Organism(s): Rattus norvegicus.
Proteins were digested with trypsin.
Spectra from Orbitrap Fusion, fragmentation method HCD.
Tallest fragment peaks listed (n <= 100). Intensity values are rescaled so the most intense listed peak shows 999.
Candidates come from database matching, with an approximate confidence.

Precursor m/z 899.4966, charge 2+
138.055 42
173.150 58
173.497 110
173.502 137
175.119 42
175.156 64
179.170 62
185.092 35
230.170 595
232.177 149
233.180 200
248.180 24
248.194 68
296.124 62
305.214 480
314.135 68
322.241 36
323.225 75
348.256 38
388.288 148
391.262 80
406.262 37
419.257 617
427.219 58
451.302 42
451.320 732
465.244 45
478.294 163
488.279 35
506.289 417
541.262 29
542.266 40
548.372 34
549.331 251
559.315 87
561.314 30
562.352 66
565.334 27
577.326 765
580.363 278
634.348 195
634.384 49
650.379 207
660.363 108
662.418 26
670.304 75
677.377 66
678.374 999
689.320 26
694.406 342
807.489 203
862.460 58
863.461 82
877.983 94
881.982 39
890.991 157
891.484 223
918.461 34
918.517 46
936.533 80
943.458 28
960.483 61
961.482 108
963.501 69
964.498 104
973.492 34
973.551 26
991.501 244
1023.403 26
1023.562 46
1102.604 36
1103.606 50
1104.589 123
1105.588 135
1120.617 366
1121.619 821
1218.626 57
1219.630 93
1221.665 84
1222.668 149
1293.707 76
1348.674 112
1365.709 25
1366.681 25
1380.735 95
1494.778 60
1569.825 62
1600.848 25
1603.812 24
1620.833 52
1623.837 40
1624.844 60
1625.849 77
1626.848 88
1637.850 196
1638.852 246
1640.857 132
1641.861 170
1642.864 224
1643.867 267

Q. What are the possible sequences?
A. (+304.21)-NSATPSELNEK(+304.21)
P(correct): 99%

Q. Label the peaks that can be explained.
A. y1 451.320 | y2 580.363 | y3 694.406 | y4 807.489 | y5 936.533 | y6 1023.562 | y7 1120.617 | y8 1221.665 | b1 419.257 | b2 506.289 | b3 577.326 | b4 678.374 | b6 862.460 | b7 991.501 | b8 1104.589 | b9 1218.626 | y2-H2O 562.352 | y3-NH3 677.377 | y5-H2O 918.517 | y7-H2O 1102.604 | b2-H2O 488.279 | b3-H2O 559.315 | b4-H2O 660.363 | b7-H2O 973.492 | a1 391.262 | a2 478.294 | a3 549.331 | a4 650.379 | a7 963.501 | internal PS 185.092 | internal PSE-H2O 296.124 | internal PSE 314.135 | internal PSEL 427.219 | internal PSELN 541.262 | internal PSELNE 670.304 | intact tag 305.214 | b8 13C 1105.588

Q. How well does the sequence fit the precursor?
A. Calculated m/z: 899.4955; error: +1.2 ppm.

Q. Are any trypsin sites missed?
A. There are none.

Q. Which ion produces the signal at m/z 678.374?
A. The m/z 678.374 peak is b4, meaning the first 4 residues (NSAT), charge 1+.

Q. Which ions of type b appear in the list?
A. b1, b2, b3, b4, b6, b7, b8 and b9.